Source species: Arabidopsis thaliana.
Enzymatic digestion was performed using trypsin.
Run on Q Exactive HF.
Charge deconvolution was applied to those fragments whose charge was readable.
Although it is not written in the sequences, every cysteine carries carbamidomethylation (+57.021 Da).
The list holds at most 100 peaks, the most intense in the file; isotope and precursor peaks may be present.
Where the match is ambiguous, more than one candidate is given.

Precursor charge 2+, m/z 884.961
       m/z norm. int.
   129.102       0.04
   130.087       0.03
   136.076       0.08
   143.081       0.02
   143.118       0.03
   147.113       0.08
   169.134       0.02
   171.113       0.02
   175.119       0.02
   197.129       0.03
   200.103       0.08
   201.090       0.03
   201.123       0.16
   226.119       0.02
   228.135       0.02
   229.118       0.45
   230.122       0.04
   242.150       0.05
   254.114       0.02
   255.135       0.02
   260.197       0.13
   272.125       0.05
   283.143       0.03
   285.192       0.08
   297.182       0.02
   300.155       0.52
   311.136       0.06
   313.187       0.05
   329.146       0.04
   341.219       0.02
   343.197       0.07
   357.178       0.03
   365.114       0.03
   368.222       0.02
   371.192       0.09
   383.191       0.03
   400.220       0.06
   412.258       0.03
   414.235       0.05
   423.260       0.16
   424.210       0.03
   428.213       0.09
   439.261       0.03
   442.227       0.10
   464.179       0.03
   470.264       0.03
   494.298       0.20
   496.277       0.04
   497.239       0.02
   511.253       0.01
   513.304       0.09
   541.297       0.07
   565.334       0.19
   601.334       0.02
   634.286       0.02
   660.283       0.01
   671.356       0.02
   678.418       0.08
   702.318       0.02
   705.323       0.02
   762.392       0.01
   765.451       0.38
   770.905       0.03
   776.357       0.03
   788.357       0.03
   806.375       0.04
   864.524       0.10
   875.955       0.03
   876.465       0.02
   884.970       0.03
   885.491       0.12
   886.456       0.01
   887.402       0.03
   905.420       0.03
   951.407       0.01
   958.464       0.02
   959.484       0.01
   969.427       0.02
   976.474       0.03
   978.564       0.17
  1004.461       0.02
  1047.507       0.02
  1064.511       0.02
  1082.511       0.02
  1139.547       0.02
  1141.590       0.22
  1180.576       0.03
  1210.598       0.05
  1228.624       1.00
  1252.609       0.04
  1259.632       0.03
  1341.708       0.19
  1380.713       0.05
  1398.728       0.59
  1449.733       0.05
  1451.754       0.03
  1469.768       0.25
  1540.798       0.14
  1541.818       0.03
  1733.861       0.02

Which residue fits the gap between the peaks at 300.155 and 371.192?
The two peaks differ by 71.037; this matches alanine (A), residue mass 71.037.

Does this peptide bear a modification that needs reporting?
Reportable modification: yes; dioxidation on M8.

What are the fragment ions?
147.113 is y1, 260.197 is y2, 423.260 is y3, 494.298 is y4, 565.334 is y5, 678.418 is y6, 765.451 is y7, 864.524 is y8, 978.564 is y9, 1141.590 is y10, 1228.624 is y11, 1341.708 is y12, 671.356 is y12^2, 1398.728 is y13, 1469.768 is y14, 1540.798 is y15, 770.905 is y15^2, 229.118 is b2, 300.155 is b3, 371.192 is b4, 428.213 is b5, 541.297 is b6, 129.102 is y1-18, 130.087 is y1-17, 1380.713 is y13-18, 1451.754 is y14-18, 762.392 is y15-17^2, 201.123 is a2, 343.197 is a4, 400.220 is a5, 513.304 is a6, 875.955 is p-18^2, 143.081 is internal AA, 143.118 is internal GL-28, 171.113 is internal GL, 200.103 is internal AAG, 242.150 is internal AGL, 254.114 is internal EAA-18, 272.125 is internal EAA, 313.187 is internal AAGL, 329.146 is internal EAAG, 365.114 is internal SM[Dioxidation]N, 414.235 is internal NVSL, 464.179 is internal SM[Dioxidation]NV, 136.076 is Y immonium, 230.122 is b2 iso1, 876.465 is p-18^2 iso1

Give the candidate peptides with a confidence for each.
* VEAAGLSM[Dioxidation]NVSLAAYLK: highly likely, 90%

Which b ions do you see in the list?
b2, b3, b4, b5 and b6.

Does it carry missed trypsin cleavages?
No missed cleavages.